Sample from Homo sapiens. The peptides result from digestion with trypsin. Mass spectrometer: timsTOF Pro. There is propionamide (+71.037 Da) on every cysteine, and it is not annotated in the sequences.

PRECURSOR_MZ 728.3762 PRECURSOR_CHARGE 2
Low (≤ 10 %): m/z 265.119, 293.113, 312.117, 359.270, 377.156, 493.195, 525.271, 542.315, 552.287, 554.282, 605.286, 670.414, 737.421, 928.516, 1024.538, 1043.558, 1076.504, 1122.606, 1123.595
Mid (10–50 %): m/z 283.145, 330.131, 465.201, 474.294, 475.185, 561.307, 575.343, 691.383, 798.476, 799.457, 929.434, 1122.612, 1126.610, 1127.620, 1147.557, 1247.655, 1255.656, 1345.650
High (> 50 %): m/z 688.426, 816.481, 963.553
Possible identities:
#1 EAEYFQLTDLVK (confidence 0.99)
Modified residues: none | Chemical formula: C67H102N14O22 | Backbone bonds with an ion: 8 of 11 | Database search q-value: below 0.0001 | Source protein: BTB/POZ domain-containing protein KCTD8 (KCTD8, Q6ZWB6) | Location: 133-144
Explained peaks: y3 = 359.270 | y4 = 474.294 | y5 = 575.343 | y6 = 688.426 | y7 = 816.481 | y8 = 963.553 | y9 = 1126.610 | y10 = 1255.656 | b3 = 330.131 | b4 = 493.195 | y6-H2O = 670.414 | y7-H2O = 798.476 | y7-NH3 = 799.457 | b3-H2O = 312.117 | b4-H2O = 475.185 | a4 = 465.201 | EY-CO internal = 265.119 | EY internal = 293.113 | YFQL internal = 552.287 | y9 iso1 = 1127.620